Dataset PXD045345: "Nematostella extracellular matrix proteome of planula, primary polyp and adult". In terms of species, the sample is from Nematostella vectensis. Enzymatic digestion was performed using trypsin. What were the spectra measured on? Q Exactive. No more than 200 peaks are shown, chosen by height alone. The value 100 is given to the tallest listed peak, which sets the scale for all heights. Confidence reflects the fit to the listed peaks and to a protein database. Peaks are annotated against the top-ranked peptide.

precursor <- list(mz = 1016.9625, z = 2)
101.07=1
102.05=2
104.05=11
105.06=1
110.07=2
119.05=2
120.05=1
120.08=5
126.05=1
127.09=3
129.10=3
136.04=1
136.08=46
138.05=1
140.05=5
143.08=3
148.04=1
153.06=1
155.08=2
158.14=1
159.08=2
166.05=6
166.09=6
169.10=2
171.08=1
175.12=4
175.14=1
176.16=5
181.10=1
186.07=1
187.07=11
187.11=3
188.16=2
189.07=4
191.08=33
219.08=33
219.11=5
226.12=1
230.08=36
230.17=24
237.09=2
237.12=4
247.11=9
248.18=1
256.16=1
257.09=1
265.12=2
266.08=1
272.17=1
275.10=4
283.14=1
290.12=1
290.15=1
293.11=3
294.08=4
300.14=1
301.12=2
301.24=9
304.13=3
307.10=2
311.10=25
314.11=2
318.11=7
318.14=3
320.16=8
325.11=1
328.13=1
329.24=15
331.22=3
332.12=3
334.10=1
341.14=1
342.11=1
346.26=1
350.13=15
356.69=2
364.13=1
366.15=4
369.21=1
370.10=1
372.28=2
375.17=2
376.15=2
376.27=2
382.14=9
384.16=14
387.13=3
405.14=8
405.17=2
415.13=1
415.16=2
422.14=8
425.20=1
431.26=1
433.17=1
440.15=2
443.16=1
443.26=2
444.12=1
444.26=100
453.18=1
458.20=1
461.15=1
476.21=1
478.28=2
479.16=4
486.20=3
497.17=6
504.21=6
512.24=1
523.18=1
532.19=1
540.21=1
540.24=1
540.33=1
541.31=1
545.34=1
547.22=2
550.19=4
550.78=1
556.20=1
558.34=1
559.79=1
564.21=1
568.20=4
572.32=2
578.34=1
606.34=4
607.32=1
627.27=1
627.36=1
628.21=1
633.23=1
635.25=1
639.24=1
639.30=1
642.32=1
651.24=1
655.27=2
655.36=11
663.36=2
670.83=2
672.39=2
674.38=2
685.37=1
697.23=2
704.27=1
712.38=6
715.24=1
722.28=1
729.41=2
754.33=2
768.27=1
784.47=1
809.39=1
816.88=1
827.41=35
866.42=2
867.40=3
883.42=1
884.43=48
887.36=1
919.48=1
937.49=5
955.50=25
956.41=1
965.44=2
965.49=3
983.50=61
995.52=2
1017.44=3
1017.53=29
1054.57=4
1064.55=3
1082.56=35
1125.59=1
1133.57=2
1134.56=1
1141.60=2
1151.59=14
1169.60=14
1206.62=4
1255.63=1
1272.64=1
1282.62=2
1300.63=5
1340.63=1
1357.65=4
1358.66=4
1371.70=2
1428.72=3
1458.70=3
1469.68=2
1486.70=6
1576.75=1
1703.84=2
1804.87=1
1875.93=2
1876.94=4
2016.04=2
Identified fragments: 166.09 (y1 +F), 237.12 (y2 +A), 384.16 (y3 +M[Oxidation]), 547.22 (y4 +Y), 329.24 (b1 +[TMT6plex]-V), 444.26 (b2 +D), 541.31 (b3 +P), 655.36 (b4 +N), 712.38 (b5 +G), 827.41 (b6 +D), 884.43 (b7 +G), 983.50 (b8 +V), 1082.56 (b9 +V), 1169.60 (b10 +S), 1300.63 (b11 +M), 1357.65 (b12 +G), 1486.70 (b13 +E), 219.11 (y2-H2O), 320.16 (y3-CH4SO), 366.15 (y3-H2O), 887.36 (y8-CH4SO), 809.39 (b6-H2O), 866.42 (b7-H2O), 867.40 (b7-NH3), 965.49 (b8-H2O), 1064.55 (b9-H2O), 1151.59 (b10-H2O), 1282.62 (b11-H2O), 1340.63 (b12-NH3), 1469.68 (b13-NH3), 301.24 (a1), 627.36 (a4), 955.50 (a8), 1054.57 (a9), 1141.60 (a10), 1272.64 (a11), 1458.70 (a13), 159.08 (int GE-CO), 169.10 (int VS-H2O), 187.07 (int GE), 187.11 (int VS), 189.07 (int MG), 191.08 (int SM-CO), 219.08 (int SM), 256.16 (int GVV), 265.12 (int EY-CO), 275.10 (int EY-H2O), 293.11 (int EY), 311.10 (int YM[Oxidation]), 318.11 (int MGE), 332.12 (int GEY-H2O), 350.13 (int GEY), 375.17 (int VSMG), 382.14 (int YM[Oxidation]A), 405.14 (int SMGE), 422.14 (int EYM[Oxidation]-H2O), 440.15 (int EYM[Oxidation]), 497.17 (int GEYM[Oxidation]), 540.24 (int PNGDGV), 102.05 (E immonium), 104.05 (M immonium), 120.08 (F immonium), 136.08 (Y immonium), 230.17 (intact tag), 105.06 (M immonium isotope), 1358.66 (b12 isotope)
Hits: {"[TMT6plex]-VDPNGDGVVSMGEYM[Oxidation]AF": "99%"}
Elemental formula: C85[13C]4H134N19[15N]O30S2 | Share of listed intensity explained: 71% | Source protein: EF-hand domain-containing protein (NEMVEDRAFT_v1g153193, A8DV03) | Organism: Nematostella vectensis | Precursor neutral mass: 2031.910 Da | Cleavage: one end was not made by the enzyme | Residues the ladder does not order: none